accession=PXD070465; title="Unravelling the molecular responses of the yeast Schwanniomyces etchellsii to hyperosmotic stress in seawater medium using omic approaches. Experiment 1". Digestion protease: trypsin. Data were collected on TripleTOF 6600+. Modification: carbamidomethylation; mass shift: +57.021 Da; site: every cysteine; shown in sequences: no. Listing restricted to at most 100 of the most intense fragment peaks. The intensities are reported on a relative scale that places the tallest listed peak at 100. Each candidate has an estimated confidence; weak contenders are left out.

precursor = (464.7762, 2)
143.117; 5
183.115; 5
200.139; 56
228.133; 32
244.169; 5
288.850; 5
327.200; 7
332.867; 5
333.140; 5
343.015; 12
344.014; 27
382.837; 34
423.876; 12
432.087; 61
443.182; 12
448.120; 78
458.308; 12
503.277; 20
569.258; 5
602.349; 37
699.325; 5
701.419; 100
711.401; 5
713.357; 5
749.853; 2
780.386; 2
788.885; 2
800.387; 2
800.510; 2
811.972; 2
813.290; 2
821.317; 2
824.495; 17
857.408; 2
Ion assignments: 200.139: a(2), 228.133: b(2), 244.169: y(2), 327.200: b(3), 503.277: y(5), 602.349: y(6), 701.419: y(7)
Best hit: NIVVSATPK [strong, 95%]
Modifications: none
Theoretical neutral mass: 927.5389 Da
Bonds covered: 4 of 8
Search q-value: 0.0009
Measured neutral mass: 927.538 Da